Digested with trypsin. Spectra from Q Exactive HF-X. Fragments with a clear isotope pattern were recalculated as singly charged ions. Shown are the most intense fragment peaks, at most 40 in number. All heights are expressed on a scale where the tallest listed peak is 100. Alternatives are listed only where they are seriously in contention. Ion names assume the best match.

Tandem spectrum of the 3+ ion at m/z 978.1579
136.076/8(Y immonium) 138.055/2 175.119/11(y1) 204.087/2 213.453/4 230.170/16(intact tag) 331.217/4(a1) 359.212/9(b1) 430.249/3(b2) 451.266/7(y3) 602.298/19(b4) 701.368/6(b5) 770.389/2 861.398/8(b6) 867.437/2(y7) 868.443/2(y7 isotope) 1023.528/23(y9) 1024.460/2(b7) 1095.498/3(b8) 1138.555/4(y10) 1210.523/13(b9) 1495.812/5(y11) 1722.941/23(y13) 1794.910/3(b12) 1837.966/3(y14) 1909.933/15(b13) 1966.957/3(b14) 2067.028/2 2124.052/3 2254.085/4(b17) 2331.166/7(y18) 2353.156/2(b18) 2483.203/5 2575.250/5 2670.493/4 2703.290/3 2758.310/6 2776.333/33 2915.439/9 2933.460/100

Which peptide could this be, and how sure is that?
1. (tmt)-EAGDVC(cam)YADVQK(tmt)DGVGMVEYLR (0.99)

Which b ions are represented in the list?
b1, b2, b4, b5, b6, b7, b8, b9, b12, b13, b14, b17 and b18.

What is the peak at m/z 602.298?
It is b4 at m/z 602.298: the first 4 residues (EAGD), charge 1+.

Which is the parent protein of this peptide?
Serine/arginine-rich splicing factor 9 (SRSF9, Q13242), residues 133 to 154.